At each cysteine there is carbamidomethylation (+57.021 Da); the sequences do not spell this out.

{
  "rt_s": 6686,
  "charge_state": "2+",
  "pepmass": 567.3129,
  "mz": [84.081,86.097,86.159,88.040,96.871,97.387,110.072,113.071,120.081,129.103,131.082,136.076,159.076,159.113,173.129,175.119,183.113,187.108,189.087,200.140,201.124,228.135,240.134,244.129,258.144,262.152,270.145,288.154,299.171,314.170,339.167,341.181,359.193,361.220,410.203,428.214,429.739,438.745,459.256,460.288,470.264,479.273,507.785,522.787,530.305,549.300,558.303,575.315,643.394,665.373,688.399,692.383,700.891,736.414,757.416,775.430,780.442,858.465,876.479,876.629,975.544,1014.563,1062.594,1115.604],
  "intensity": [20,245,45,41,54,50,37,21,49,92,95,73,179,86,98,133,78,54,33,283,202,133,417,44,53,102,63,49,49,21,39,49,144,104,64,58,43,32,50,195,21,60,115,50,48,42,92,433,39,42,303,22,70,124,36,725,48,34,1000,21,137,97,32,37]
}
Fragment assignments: 876.479 -> y8, 775.430 -> y7, 575.315 -> y5, 240.134 -> b3-H2O, 688.399 -> y6, 86.097 -> imm. L/I, 201.124 -> internal VT, 460.288 -> y4, 159.076 -> b2, 359.193 -> b4, 975.544 -> y9, 175.119 -> y1, 361.220 -> y3, 262.152 -> y2, 173.129 -> internal VT-CO, 131.082 -> a2, 558.303 -> prec-H2O(2+), 159.113 -> internal SV-CO, 183.113 -> internal VT-H2O, 270.145 -> internal SVT-H2O, 479.273 -> y9-H2O(2+), 428.214 -> b5-H2O, 187.108 -> internal SV, 258.144 -> b3, 522.787 -> y10-H2O(2+), 288.154 -> internal SVT, 341.181 -> b4-H2O, 429.739 -> y8-H2O(2+), 88.040 -> imm. D, 757.416 -> y7-H2O, 858.465 -> y8-H2O, 189.087 -> internal TS, 438.745 -> y8(2+), 314.170 -> internal DVV
Peptide: ASVTSLDVVSR [0.99]
PTMs: none
Formula: C47H84N14O18
Monoisotopic mass: 1132.6088 Da
Error: +2.2 ppm
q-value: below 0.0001
Measured neutral mass: 1132.611 Da
Order taken from the database: A1-S2

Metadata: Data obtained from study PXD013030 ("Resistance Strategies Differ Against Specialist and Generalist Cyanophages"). Sample details: organism: Synechococcus; treatment: cyanophage infection. Proteolysis was carried out with trypsin. Fragment spectra were generated by HCD and measured on Q Exactive.